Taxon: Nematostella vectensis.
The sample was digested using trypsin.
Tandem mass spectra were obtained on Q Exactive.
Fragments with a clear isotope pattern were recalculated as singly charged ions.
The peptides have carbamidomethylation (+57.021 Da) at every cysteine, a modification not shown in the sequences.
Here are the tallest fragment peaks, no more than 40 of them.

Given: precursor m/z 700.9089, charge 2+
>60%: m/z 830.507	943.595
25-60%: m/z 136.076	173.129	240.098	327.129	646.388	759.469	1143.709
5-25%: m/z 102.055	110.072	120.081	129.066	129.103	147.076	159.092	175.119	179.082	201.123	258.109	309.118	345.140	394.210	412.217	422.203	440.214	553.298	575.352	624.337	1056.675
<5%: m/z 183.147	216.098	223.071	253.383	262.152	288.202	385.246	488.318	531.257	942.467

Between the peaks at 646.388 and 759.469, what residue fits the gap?
Here the gap is 113.081, a match for leucine or isoleucine (L/I) with its residue mass of 113.084.

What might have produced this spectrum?
* EQSILALASLLSR (confident)

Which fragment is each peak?
102.055: a1, 173.129: internal SI-CO, 175.119: y1, 201.123: internal SI, 216.098: internal QS, 240.098: b2-H2O, 258.109: b2, 262.152: y2, 327.129: b3-H2O, 345.140: b3, 385.246: internal SILA, 440.214: b4-H2O, 488.318: y4, 553.298: b5-H2O, 575.352: y5, 624.337: b6-H2O, 646.388: y6, 759.469: y7, 830.507: y8, 943.595: y9, 1056.675: y10, 1143.709: y11